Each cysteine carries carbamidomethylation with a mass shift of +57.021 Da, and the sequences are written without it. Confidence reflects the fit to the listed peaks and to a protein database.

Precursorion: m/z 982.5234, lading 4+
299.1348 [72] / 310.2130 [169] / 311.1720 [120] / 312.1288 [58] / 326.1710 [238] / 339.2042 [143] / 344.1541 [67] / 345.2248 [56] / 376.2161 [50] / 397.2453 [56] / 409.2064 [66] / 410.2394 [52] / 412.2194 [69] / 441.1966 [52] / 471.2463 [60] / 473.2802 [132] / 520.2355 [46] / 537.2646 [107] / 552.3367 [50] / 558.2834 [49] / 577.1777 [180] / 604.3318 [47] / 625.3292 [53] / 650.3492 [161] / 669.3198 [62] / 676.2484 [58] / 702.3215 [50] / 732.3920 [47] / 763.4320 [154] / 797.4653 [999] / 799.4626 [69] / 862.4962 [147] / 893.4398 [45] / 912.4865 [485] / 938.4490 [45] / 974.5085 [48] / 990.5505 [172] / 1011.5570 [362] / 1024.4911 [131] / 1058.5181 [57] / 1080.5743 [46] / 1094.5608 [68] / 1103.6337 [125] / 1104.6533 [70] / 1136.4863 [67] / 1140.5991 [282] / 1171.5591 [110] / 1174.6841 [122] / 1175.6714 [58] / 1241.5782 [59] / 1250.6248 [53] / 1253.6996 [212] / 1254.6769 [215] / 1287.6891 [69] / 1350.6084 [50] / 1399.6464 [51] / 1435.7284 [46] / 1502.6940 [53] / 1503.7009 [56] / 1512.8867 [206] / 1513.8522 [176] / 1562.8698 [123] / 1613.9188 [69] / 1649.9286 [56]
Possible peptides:
  NTTLGNSLQESLDELIQSQQITPQLALQVLLQFDK with an M+1 precursor (long shot)
  NTTLGNSLQESLDELIQ[+0.9840]SQQITPQLALQVLLQFDK (long shot)
  NTTLGNSLQESLDELIQSQ[+0.9840]QITPQLALQVLLQFDK (long shot)
  NTTLGNSLQESLDELIQSQQ[+0.9840]ITPQLALQVLLQFDK (long shot)
Observed mass: 3926.064 Da (M+1 peak)
Peak identities under the best match: 299.1348 -> b3-H2O; 339.2042 -> int PQL; 344.1541 -> int QSQ; 409.2064 -> y3; 410.2394 -> int PQLA; 412.2194 -> b4-H2O; 471.2463 -> int LDEL; 520.2355 -> y4-NH3; 537.2646 -> y4; 552.3367 -> y9++; 650.3492 -> y5; 763.4320 -> y6; 862.4962 -> y7; 990.5505 -> y8; 1058.5181 -> b10; 1103.6337 -> y9; 1174.6841 -> y10; 1241.5782 -> b12-NH3; 1502.6940 -> b14; 1503.7009 -> b14 13C; 1512.8867 -> y13; 1613.9188 -> y14

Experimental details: The sample originates from Homo sapiens. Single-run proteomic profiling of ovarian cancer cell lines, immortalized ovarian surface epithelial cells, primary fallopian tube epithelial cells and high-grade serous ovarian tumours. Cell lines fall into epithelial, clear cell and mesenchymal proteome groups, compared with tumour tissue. For digestion, trypsin was used. The fragmentation method was HCD.